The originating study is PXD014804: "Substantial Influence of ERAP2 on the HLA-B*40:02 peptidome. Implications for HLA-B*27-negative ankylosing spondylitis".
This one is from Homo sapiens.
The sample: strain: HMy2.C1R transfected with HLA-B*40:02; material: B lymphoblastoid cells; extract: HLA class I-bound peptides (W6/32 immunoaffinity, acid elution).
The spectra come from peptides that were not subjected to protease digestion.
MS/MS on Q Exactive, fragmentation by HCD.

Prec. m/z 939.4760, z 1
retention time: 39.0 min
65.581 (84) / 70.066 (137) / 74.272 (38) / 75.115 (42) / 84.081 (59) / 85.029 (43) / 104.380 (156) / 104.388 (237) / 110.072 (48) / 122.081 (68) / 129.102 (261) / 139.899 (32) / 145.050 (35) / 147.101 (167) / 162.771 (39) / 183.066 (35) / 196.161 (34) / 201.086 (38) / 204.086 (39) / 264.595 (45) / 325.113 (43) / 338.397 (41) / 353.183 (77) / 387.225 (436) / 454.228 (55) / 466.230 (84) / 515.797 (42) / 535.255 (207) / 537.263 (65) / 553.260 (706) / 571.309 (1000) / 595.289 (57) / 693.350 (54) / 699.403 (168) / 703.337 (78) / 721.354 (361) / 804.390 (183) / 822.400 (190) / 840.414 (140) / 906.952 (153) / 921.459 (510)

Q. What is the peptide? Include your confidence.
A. (pyro)-QEKPSPATV
Reliability: 0.99

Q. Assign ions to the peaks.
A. 571.309: y6+, 553.260: b5+, 387.225: y4+, 721.354: b7+, 535.255: b5-H2O+, 822.400: b8+, 804.390: b8-H2O+, 699.403: y7+, 70.066: imm. P, 466.230: b4+, 703.337: b7-H2O+, 353.183: int PSPA, 84.081: imm. K-NH3, 454.228: int PSPAT

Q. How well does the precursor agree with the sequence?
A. Referenced to the computed m/z of 939.4782, the error is -2.3 ppm.

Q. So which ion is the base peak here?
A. m/z 571.309 is assigned as y6+, that is, the last 6 residues (PSPATV), charge 1+.

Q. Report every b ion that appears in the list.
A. b4, b5, b7 and b8.

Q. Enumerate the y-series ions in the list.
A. y4, y6 and y7.